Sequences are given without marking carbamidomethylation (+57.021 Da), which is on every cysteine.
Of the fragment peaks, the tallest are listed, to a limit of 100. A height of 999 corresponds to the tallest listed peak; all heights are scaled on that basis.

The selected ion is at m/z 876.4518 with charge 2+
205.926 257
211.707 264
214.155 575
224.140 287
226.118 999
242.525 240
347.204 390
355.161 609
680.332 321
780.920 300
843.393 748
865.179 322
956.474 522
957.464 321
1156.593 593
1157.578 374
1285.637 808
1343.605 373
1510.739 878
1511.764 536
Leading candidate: QLPQESIIYFADTAR
Certainty: near certain
PTMs: none | Intensity explained: 69% | Bond coverage: 7 of 14 | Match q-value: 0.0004 | From protein: Glutamate racemase (murI, B1XPV8) | Residues: 28-42 | Order taken from the database: Q1-L2, P3-Q4, S6-I7, F10-D12, T13-R15
Ions assigned:
y3 347.20
y6 680.33
y7 843.39
y8 956.47
y10 1156.59
y11 1285.64
y13 1510.74
b2-H2O 224.14
a2 214.16
int PQ 226.12
int PQE 355.16

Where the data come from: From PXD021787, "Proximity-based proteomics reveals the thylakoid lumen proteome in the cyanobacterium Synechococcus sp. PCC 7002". The study covers Synechococcus sp. and Picosynechococcus sp. PCC 7002. Sample details: strain: PCC 7002; material: cells; medium: A+ medium, 37 °C, continuous light; treatment: biotin-phenol 2.5 mM 30 min then H2O2 10 mM 1 min (APEX2 labelling); extract: streptavidin enrichment of biotinylated proteins, on-bead trypsin digest. Digestion: trypsin. Data were collected on Q Exactive HF-X. Processing: isotope clusters collapsed and converted to charge 1; other peaks left as measured.